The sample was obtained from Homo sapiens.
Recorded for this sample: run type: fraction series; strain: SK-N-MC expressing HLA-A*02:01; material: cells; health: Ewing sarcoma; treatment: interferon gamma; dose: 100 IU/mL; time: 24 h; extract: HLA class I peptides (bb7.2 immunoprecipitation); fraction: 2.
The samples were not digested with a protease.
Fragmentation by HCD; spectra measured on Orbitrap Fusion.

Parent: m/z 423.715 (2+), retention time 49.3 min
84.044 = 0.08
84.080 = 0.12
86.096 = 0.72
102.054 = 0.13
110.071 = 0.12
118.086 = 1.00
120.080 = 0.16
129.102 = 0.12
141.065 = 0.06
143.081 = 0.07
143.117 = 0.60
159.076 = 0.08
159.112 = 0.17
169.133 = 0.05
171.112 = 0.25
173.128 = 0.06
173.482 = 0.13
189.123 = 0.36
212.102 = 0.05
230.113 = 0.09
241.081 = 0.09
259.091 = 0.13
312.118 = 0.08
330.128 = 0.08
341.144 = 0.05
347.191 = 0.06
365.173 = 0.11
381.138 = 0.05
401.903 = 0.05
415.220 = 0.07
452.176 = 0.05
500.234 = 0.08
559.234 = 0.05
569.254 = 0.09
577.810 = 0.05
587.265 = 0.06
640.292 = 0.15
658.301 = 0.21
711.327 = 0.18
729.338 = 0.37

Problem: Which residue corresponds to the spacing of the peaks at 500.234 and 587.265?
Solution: The spacing of 87.031 matches serine (S), whose residue mass is 87.032.

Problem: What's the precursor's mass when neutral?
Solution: 845.415 Da, where the mass equals 2 times (m/z − 1.00728).

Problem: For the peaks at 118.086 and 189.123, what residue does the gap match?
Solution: The difference is 71.037, which corresponds to alanine (A), residue mass 71.037.

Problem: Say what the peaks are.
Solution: 118.086 (y1) | 189.123 (y2) | 347.191 (y4) | 171.112 (b2) | 500.234 (b5) | 587.265 (b6) | 658.301 (b7) | 729.338 (b8) | 569.254 (b6-18) | 640.292 (b7-18) | 711.327 (b8-18) | 143.117 (a2) | 141.065 (int(AS-18)) | 143.081 (int(AA)) | 159.076 (int(AS)) | 212.102 (int(ASA-18)) | 230.113 (int(ASA)) | 241.081 (int(EE-18)) | 259.091 (int(EE)) | 312.118 (int(EEA-18)) | 330.128 (int(EEA)) | 84.044 (imm(E-18)) | 86.096 (imm(L/I)) | 102.054 (imm(E))

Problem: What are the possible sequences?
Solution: GLEEASAAV [high]

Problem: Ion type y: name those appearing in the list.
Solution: y1, y2 and y4.

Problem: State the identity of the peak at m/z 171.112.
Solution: The peak at m/z 171.112 belongs to b2, i.e. the first 2 residues (GL), charge 1+.